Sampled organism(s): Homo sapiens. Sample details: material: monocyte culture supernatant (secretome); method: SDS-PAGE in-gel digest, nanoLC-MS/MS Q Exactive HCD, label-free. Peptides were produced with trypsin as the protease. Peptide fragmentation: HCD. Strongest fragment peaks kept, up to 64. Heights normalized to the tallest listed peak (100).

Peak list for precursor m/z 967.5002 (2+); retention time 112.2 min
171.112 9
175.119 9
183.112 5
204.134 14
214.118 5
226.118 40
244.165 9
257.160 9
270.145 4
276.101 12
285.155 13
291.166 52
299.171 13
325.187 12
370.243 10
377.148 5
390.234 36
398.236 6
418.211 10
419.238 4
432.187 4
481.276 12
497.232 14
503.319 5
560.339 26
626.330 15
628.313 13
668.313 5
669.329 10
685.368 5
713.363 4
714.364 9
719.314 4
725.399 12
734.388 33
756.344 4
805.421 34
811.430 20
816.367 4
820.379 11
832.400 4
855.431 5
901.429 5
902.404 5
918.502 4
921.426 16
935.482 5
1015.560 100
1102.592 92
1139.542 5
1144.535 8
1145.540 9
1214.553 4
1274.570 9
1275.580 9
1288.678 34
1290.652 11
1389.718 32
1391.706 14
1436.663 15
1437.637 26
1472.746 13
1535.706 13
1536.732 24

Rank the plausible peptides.
IGVGAM(ox)TWSPLAC(cam)GIISGK - high, 99%

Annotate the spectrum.
  171.112 b2
  204.134 y2
  214.118 internal GVG
  276.101 internal GAM(ox)
  285.155 internal GVGA
  291.166 y3
  370.243 a5
  377.148 internal GAM(ox)T
  398.236 b5
  481.276 b6-CH4SO
  628.313 b7-H2O
  734.388 y7
  805.421 y8
  832.400 b8
  855.431 b9-CH4SO
  901.429 b9-H2O
  918.502 y9
  1015.560 y10
  1102.592 y11
  1288.678 y12
  1389.718 y13
  1472.746 y14-CH4SO
  1536.732 y14

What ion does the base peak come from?
m/z 1015.560 represents y10, namely the last 10 residues (PLACGIISGK), charge 1+.

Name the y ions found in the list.
y2, y3, y7, y8, y9, y10, y11, y12, y13 and y14.